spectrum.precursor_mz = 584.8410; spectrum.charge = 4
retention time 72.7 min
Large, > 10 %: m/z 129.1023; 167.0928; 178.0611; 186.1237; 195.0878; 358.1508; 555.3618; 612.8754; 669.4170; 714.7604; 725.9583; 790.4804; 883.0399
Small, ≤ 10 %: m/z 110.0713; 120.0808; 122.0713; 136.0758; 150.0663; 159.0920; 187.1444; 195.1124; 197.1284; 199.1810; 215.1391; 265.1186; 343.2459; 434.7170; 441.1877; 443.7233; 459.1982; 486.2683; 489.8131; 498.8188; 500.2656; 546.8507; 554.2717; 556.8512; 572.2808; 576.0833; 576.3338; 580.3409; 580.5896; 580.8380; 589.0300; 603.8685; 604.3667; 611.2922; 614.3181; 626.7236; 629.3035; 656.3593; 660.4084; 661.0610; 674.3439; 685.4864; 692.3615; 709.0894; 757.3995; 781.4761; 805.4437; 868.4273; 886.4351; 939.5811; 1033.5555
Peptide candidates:
#1 GHYTIGKEIIDPVLDRIRKL	high
Modified residues: none
Molecular formula: C106H178N30O29
Explained intensity: 81%
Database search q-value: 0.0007
Protein match: Tubulin alpha-4A chain (TUBA4A, P68366)
Location: 106-125
Measured neutral mass: 2335.335 Da
Identified fragments: 110.0713 is H immonium, 136.0758 is Y immonium, 167.0928 is a(2)+, 186.1237 is GK internal, 187.1444 is TI-CO internal, 195.0878 is b(2)+, 197.1284 is PV internal, 215.1391 is TI internal, 265.1186 is YT internal, 343.2459 is y(5)++, 358.1508 is b(3)+, 434.7170 is b(8)-H2O++, 441.1877 is b(4)-H2O+, 443.7233 is b(8)++, 459.1982 is b(4)+, 500.2656 is b(9)++, 546.8507 is y(9)-NH3++, 554.2717 is b(5)-H2O+, 555.3618 is y(9)++, 572.2808 is b(5)+, 580.3409 is precursor-H2O++++, 580.5896 is precursor-NH3++++, 580.8380 is precursor-NH3++++ 13C, 589.0300 is y(15)+++, 603.8685 is y(10)-H2O++, 604.3667 is y(10)-NH3++, 611.2922 is b(6)-H2O+, 612.8754 is y(10)++, 614.3181 is b(11)++, 626.7236 is y(16)+++, 629.3035 is b(6)+, 660.4084 is y(17)+++, 669.4170 is y(11)++, 685.4864 is y(5)+, 714.7604 is y(18)+++, 725.9583 is y(12)++, 757.3995 is b(7)+, 781.4761 is y(13)-H2O++, 790.4804 is y(13)++, 868.4273 is b(8)-H2O+, 883.0399 is y(15)++, 886.4351 is b(8)+, 939.5811 is y(16)++

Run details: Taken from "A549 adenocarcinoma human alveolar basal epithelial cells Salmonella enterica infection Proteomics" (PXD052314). Species listed for the study: Escherichia coli and Homo sapiens. Sample details: strain: A549; material: cells. Protease: none. The measurements used Orbitrap Exploris 480 as the mass spectrometer and HCD for fragmentation.